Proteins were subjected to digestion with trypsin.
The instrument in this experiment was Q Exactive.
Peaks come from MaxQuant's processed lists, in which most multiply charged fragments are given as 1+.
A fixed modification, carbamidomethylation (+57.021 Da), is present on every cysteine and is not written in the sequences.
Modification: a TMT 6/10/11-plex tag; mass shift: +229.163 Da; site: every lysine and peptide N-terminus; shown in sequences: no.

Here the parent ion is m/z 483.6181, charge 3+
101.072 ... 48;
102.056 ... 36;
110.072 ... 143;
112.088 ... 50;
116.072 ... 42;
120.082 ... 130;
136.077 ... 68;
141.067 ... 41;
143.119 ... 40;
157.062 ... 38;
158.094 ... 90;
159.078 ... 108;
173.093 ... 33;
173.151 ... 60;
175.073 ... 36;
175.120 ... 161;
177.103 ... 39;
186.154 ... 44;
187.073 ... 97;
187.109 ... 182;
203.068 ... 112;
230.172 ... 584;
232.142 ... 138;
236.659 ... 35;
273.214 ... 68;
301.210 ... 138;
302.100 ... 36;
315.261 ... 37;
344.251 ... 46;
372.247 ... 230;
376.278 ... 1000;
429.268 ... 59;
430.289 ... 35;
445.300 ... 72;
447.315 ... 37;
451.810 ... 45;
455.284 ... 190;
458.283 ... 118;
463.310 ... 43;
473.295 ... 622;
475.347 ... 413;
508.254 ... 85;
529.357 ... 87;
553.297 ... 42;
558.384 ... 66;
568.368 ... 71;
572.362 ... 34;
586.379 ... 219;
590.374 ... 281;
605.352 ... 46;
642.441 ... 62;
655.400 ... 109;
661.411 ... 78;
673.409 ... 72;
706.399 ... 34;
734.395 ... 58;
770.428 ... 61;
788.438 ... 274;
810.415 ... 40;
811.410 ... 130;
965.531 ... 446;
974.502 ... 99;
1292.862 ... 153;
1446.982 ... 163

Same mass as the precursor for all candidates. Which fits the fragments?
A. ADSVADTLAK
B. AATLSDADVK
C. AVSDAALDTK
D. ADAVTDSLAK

Candidate B.

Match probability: 0.99
Ion assignments: 376.278 is y1+ | 473.295 is b3+ | 230.172 is cleaved tag | 475.347 is y2+ | 590.374 is y3+ | 788.438 is b6+ | 372.247 is b2+ | 586.379 is b4+ | 455.284 is b3-H2O+ | 301.210 is b1+ | 203.068 is internal SD | 655.400 is b5-H2O+ | 159.078 is internal DA-CO | 974.502 is b8+ | 187.073 is internal DA | 661.411 is y4+ | 445.300 is a3+ | 673.409 is b5+ | 568.368 is b4-H2O+ | 273.214 is a1+ | 558.384 is a4+ | 770.428 is b6-H2O+ | 344.251 is a2+ | 175.073 is internal SD-CO | 302.100 is internal DAD | 572.362 is y3-H2O+ | 173.093 is internal AT